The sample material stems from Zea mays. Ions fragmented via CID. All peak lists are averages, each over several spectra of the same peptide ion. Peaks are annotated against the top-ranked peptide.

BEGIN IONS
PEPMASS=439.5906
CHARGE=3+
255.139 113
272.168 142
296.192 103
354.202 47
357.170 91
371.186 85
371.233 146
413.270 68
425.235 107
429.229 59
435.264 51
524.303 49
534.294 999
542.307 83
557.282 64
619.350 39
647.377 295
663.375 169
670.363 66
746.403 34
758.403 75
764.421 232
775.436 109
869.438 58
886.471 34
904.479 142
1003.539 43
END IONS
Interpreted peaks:
y2 +PR: 272.168
y3 +V: 371.233
y4 +Y: 534.294
y5 +I: 647.377
y6 +Q: 775.436
y7 +E: 904.479
y8 +V: 1003.539
b4: 413.270
b5 +E: 542.307
b6 +Q: 670.363
y2-NH3: 255.139
y3-NH3: 354.202
y6-NH3: 758.403
y7-H2O: 886.471
b3-H2O: 296.192
b5-H2O: 524.303
int(VEQ): 357.170
int(EQI): 371.186
int(SLVE): 429.229
Top candidate: LSLVEQIYVPR
Match confidence: 99%
Formula: C61H101N15O17
Bond coverage: 7 of 10
Residues whose order the peaks leave open: L1-L3, P10-R11